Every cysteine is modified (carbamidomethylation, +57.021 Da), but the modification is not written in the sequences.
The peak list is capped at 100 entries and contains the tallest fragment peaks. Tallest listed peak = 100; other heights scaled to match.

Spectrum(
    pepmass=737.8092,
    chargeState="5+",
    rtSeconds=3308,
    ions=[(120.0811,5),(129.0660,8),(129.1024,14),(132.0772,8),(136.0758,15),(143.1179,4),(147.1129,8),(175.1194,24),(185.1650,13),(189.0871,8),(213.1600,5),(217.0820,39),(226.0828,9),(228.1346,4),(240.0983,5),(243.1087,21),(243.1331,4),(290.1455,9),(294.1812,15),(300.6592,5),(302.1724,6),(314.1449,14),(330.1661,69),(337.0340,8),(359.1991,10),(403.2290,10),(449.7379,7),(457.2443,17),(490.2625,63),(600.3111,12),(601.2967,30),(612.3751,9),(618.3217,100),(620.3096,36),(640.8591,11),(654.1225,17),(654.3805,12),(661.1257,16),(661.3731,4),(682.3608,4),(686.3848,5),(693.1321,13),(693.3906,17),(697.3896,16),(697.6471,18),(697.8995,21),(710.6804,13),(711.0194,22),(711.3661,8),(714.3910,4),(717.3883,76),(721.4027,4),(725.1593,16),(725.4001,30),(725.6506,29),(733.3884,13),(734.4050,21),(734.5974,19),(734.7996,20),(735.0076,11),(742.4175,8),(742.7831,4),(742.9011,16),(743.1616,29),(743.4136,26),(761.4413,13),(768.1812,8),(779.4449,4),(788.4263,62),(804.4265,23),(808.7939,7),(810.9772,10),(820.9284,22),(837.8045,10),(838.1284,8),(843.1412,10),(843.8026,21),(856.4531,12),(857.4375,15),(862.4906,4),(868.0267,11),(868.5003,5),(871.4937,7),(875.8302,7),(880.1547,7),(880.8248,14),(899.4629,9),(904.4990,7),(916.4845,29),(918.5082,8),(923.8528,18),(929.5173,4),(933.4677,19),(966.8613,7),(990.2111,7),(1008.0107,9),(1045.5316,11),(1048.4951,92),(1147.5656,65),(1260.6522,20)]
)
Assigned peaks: y1 = 175.1194, y2 = 290.1455, y3 = 403.2290, y4 = 490.2625, y5 = 618.3217, y6 = 717.3883, y6^2+ = 359.1991, y7 = 788.4263, y8 = 916.4845, y9 = 1045.5316, y23^3+ = 868.5003, b2 = 243.1087, b3 = 314.1449, b12^2+ = 640.8591, b13^2+ = 697.3896, b14^2+ = 761.4413, b15^2+ = 810.9772, b17^3+ = 612.3751, b23^3+ = 843.1412, b24^3+ = 880.8248, b25^3+ = 923.8528, b27^3+ = 990.2111, y5-H2O = 600.3111, y5-NH3 = 601.2967, y5-H2O^2+ = 300.6592, y8-NH3 = 899.4629, y8-H2O^2+ = 449.7379, b2-NH3 = 226.0828, precursor-NH3^5+ = 734.4050, int. SEI = 330.1661, immonium F = 120.0811
Best hit: NQAVKERAQGVVLKVLTNFKSSEIEQAVQSLDR
Estimated probability: 99%
Alternative assignments: nothing close
Monoisotopic mass: 3683.9959 Da; Backbone bonds with an ion: 18 of 32; Protein: Actin-related protein 2/3 complex subunit 5-like protein (ARPC5L, Q9BPX5); Protein positions: 70-102; Organism: Homo sapiens; Precursor neutral mass: 3684.010 Da

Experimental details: Organism: Homo sapiens. enzyme=trypsin. The technique used to fragment the peptides was HCD.